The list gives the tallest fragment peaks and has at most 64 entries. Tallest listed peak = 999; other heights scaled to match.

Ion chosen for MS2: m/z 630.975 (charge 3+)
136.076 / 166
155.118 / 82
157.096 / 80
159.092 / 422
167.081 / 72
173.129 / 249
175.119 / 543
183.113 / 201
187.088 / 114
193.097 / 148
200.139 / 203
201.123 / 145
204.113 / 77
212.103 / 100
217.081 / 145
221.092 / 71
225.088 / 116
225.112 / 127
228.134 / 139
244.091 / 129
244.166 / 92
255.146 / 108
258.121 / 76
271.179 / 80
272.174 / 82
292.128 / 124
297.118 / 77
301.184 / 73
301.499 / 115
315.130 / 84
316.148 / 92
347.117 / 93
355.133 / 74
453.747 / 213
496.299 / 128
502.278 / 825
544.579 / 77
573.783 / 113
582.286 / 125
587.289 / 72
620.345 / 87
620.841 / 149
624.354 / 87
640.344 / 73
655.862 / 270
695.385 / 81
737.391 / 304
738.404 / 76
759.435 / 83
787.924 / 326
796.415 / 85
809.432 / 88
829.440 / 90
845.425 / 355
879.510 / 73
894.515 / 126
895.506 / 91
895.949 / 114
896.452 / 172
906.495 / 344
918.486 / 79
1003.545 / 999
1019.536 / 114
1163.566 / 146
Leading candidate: AGVENAWC[Carbamidomethyl]PPNAQHALR [secure, 99%]
PTMs: carbamidomethylation on C8
Molecular formula: C81H123N27O24S
Calculated monoisotopic mass: 1889.8955 Da
Intensity explained: 49%
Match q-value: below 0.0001
From protein: NAD(P)/FAD-dependent oxidoreductase (OGH68_14210, A0ABY6I8F8)
Protein positions: 319-335
Species: Streptomyces peucetius
Residues whose order the peaks leave open: A1-V3, E4-W7, H14-L16
Matched peaks: 157.096 = int(GV), 159.092 = imm W, 175.119 = y1, 200.139 = a3, 212.103 = int(PN), 228.134 = b3, 244.091 = int(EN), 258.121 = int(AW), 271.179 = y2-17, 297.118 = int(ENA-18), 315.130 = int(ENA), 347.117 = int(WC[Carbamidomethyl]), 453.747 = y8^2, 496.299 = y4, 502.278 = y9^2, 573.783 = y10-17^2, 582.286 = y10^2, 624.354 = y5, 695.385 = y6, 809.432 = y7, 906.495 = y8, 1003.545 = y9, 1163.566 = y10

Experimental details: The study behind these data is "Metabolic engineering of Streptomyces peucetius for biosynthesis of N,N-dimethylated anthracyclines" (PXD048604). Source organism: Streptomyces peucetius subsp. caesius. Proteolytic enzyme: trypsin. The spectra come from Q Exactive HF, and fragmentation was by HCD.